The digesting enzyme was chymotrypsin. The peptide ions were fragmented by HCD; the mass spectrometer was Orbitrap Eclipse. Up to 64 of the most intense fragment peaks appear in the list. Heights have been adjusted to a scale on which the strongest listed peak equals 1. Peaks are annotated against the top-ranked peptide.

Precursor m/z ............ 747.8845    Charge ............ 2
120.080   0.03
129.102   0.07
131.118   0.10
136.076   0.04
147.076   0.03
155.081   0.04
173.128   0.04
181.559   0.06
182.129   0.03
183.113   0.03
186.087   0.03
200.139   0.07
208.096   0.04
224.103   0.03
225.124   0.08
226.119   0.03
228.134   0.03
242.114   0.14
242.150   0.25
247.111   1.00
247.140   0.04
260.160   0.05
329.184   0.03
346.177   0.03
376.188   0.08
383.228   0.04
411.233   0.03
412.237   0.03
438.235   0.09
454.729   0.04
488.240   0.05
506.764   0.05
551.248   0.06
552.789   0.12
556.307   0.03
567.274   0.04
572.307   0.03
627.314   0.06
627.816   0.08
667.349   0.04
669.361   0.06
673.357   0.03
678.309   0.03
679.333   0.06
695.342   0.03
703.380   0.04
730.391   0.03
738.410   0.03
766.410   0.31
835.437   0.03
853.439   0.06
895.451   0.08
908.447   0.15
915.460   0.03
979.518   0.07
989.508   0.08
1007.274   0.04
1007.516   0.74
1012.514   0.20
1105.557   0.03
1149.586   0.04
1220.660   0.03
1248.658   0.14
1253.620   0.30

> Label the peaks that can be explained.
int. PGS-H2O (224.10), b2-NH3+ (225.12), int. PGS (242.11), b2+ (242.15), y2+ (247.11), int. TQV (329.18), y3+ (346.18), int. PPDK (438.24), y9++ (506.76), int. PGSPPD (551.25), y12++ (627.31), y12++ isotope (627.82), int. PDKTQV (669.36), b13++ (673.36), y6+ (703.38), y8+ (915.46), y9+ (1012.51), b11+ (1149.59), a12+ (1220.66), b12+ (1248.66), y12+ (1253.62)

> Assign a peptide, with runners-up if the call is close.
LQPGSPPDKTQVPM
Match confidence: 0.99
Other contenders: none in contention

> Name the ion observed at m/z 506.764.
mz=506.764; ion=y9++; description=the last 9 residues (PPDKTQVPM), charge 2+